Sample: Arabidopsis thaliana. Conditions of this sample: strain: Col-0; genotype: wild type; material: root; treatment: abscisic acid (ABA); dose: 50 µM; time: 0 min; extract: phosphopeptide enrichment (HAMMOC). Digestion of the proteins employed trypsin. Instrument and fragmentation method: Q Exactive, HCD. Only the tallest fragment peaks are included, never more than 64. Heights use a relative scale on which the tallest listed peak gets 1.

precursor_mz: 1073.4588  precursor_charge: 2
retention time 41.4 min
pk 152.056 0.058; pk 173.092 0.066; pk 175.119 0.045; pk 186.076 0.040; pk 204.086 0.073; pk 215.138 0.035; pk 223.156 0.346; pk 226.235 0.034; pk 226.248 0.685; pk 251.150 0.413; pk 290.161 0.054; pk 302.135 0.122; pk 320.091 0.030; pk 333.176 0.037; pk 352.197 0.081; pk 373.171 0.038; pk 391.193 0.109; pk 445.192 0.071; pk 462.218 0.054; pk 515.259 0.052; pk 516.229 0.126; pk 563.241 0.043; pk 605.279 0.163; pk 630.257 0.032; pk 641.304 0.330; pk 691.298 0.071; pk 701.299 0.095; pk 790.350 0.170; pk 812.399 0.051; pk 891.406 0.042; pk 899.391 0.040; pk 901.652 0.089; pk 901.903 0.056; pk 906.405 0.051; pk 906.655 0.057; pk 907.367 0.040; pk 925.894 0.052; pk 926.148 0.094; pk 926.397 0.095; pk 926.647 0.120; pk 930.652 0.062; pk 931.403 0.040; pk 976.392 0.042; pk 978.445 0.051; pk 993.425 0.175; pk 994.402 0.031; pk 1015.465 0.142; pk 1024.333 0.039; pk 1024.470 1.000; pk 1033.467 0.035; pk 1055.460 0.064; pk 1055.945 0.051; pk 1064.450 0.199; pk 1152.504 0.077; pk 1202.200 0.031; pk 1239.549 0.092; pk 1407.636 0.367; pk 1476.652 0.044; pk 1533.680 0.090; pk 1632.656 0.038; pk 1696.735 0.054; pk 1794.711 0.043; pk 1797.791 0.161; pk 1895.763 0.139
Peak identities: {"175.119": "y1", "391.193": "y3", "563.241": "y5", "691.298": "y6", "891.406": "y8", "978.445": "y9", "1152.504": "y11", "1239.549": "y12", "1407.636": "y14", "1794.711": "y17", "1895.763": "y18", "251.150": "b2", "352.197": "b3", "515.259": "b4", "907.367": "b8", "994.402": "b9", "1476.652": "y15-H3PO4", "1533.680": "y16-H3PO4", "1696.735": "y17-H3PO4", "1797.791": "y18-H3PO4", "899.391": "y18-H3PO4++", "641.304": "b6-H3PO4", "976.392": "b9-H2O", "223.156": "a2", "1024.470": "prec-H3PO4++", "1064.450": "prec-H2O++", "215.138": "internal-IT"}
Plausible peptides:
  HITYGS[Phospho]PASSSSSIQGDSER | 0.99
Modified residues: phosphorylation on S6
Molecular formula: C84H133N26O38P
Monoisotopic mass: 2144.9012 Da
Error: +0.9 ppm
Order taken from the database: H1-I2, G5-S6, P7-A8, S13-I14, G16-D17, S18-E19